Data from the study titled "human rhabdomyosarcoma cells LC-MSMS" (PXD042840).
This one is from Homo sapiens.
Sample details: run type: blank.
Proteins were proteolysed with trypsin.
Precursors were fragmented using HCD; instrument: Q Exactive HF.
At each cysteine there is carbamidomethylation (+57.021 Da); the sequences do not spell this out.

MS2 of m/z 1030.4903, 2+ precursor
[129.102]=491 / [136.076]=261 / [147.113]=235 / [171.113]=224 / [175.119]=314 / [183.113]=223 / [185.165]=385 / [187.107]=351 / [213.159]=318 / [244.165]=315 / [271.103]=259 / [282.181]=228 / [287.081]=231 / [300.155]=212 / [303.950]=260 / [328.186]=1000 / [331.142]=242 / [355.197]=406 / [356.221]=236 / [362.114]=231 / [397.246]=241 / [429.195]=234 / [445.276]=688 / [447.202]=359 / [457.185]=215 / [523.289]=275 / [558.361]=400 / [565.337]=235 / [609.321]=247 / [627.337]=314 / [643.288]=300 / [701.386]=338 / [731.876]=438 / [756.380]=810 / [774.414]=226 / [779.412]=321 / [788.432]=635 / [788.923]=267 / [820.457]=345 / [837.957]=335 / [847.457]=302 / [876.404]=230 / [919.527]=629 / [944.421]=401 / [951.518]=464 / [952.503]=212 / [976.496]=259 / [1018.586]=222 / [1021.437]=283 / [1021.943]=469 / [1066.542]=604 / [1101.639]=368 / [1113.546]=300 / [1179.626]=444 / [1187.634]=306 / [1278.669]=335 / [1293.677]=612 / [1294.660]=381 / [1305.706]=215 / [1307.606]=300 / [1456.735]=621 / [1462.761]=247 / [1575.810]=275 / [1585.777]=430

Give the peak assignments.
y1 +K at 147.113, y4 +GLQ at 445.276, y5 +L at 558.361, y8 +YTE at 951.518, y9 +D at 1066.542, y10 +L at 1179.626, y11 +N at 1293.677, y12 +Y at 1456.735, y13 +E at 1585.777, b4 at 362.114, y1-H2O at 129.102, b3-H2O at 287.081, b5-H2O at 457.185, int. GLE at 300.155, int. CGL at 331.142, immonium Y at 136.076

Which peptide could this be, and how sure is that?
- GSCGLEYNLDYTELGLQK 0.99

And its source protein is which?
Store-operated calcium entry-associated regulatory factor (SARAF, Q96BY9), residues 128 to 145.

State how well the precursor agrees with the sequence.
Against the calculated m/z of 1030.4857, the error is +4.5 ppm.

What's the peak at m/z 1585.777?
The peak at m/z 1585.777 belongs to y13, i.e. the last 13 residues (EYNLDYTELGLQK), charge 1+.

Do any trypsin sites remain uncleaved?
None.